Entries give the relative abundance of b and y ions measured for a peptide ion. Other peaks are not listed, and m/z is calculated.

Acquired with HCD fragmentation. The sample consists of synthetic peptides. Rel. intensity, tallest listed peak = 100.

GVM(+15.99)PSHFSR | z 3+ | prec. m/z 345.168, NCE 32
157.097	38	b2
175.119	43	y1
262.151	38	y2
273.643	41	y4²⁺
304.133	5	b3
313.142	2	b6²⁺
317.159	19	y5²⁺
365.685	27	y6²⁺
409.219	100	y3
439.203	3	y7²⁺
546.278	58	y4
625.276	4	b6
633.310	79	y5
730.363	31	y6

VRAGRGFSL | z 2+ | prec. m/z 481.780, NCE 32
132.102	29	y1
219.134	45	y2
256.177	14	b2
270.672	21	b5²⁺
299.183	9	b6²⁺
327.214	2	b3
366.202	2	y3
372.717	11	b7²⁺
384.235	3	b4
416.233	34	b8²⁺
432.246	15	y8²⁺
636.346	16	y6
707.383	100	y7

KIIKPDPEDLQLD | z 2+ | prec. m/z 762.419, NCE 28
134.045	7	y1
242.186	20	b2
247.129	30	y2
355.270	30	b3
375.187	11	y3
461.274	4	b8²⁺
483.365	27	b4
488.271	4	y4
518.787	24	b9²⁺
575.329	32	b10²⁺
580.418	2	b5
639.359	100	b11²⁺
695.445	35	b6
695.901	49	b12²⁺
829.394	17	y7
921.540	10	b8
1036.567	28	b9
1041.474	13	y9
1149.651	32	b10
1169.568	7	y10
1277.710	19	b11
1282.652	4	y11
1395.737	1	y12